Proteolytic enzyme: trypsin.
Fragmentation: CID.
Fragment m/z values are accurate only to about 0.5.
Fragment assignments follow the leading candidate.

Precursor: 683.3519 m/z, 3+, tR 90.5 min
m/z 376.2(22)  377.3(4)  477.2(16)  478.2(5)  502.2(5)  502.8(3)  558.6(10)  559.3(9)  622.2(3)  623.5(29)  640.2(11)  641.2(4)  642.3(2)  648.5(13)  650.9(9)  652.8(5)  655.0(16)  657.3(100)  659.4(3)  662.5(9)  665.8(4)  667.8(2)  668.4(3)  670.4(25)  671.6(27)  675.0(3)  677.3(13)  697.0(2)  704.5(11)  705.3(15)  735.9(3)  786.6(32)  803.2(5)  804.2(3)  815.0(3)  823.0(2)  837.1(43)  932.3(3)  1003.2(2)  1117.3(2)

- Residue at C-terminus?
  Lysine, i.e. K.

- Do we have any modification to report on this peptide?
  Yes. Mods: a TMT 6/10/11-plex tag on the N-terminus, carbamidomethylation on C2 and a TMT 6/10/11-plex tag on K13.

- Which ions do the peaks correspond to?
  376.2 = y1 +K[+229.1629] | 477.2 = y2 +T | 640.2 = y3 +Y | 1003.2 = b7 | 502.2 = b7++ | 705.3 = b10++ +IEY | 786.6 = b11++ +Y | 837.1 = b12++ +T | 558.6 = b8++ or y7++ | 623.5 = y8++ or b9++ | 677.3 = parent-H2O+++ | 377.3 = y1 isotope | 478.2 = y2 isotope | 641.2 = y3 isotope

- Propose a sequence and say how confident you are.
    [+229.1629]-GC[+57.0215]EQVEAIEYYTK[+229.1629], probability 99%

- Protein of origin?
  Mechanosensitive cation channel TMEM63B (Tmem63b, Q3TWI9), residues 326 to 338.